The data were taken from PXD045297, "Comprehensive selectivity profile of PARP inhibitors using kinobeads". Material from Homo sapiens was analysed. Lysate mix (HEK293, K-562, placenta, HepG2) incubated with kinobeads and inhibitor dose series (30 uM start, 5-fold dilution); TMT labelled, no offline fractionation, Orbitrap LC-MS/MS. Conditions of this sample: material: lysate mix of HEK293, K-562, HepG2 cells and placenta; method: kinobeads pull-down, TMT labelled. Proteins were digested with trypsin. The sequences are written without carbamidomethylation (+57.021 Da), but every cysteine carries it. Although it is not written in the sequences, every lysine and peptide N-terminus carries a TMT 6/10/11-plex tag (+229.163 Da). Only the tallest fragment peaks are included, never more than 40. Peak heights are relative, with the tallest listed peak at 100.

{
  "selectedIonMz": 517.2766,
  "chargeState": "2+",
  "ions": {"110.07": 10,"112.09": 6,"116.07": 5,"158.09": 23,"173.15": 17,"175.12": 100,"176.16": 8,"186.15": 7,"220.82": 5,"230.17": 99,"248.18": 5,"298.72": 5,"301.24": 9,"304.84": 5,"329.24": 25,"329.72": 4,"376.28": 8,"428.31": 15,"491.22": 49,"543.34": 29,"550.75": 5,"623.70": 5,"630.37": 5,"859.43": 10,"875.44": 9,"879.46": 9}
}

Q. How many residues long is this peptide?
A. Number of residues: 7.

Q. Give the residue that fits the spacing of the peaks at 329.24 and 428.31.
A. Observed 99.07, residue mass 99.07, matched to valine (V).

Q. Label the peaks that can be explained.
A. 175.12 [y1 +R], 491.22 [y4 +SND], 329.24 [b1 +V], 428.31 [b2 +V], 543.34 [b3 +D], 630.37 [b4 +S], 859.43 [b6 +ND], 158.09 [y1-NH3], 301.24 [a1], 112.09 [R-NH3 immonium], 230.17 [intact tag]

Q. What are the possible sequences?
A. VVDSNDR
Confidence in the match: 98%